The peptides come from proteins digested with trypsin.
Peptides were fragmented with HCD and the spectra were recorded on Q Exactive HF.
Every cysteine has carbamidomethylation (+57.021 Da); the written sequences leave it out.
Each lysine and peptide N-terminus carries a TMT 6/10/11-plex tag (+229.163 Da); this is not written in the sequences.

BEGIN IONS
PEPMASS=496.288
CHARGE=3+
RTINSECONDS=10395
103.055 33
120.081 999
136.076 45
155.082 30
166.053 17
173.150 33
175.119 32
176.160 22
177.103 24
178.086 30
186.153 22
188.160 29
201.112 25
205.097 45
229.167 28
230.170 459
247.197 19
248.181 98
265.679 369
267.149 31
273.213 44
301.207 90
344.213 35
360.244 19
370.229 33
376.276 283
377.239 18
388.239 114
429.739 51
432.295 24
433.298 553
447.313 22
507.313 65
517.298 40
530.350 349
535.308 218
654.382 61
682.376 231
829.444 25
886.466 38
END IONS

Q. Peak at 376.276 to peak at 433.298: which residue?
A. With a residue mass of 57.021, glycine (G) matches the gap of 57.022.

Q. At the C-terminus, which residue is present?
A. Lysine (K).

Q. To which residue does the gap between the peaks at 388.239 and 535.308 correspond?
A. Gap: 147.069 | Match: phenylalanine (F) | Residue mass: 147.068

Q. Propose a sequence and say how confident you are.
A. ASFFFGAPGK, confident

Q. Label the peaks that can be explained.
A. imm. F 120.081 | y2 433.298 | intact tag 230.170 | y3++ 265.679 | y3 530.350 | y1 376.276 | b4 682.376 | b3 535.308 | b2 388.239 | b1 301.207 | a3 507.313 | a4 654.382 | FG internal 205.097 | a1 273.213 | b3-H2O 517.298 | b6 886.466 | b2-H2O 370.229 | PG internal 155.082 | b5 829.444 | FG-CO internal 177.103 | a2 360.244

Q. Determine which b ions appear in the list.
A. b1, b2, b3, b4, b5 and b6.

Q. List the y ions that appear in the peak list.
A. y1, y2 and y3.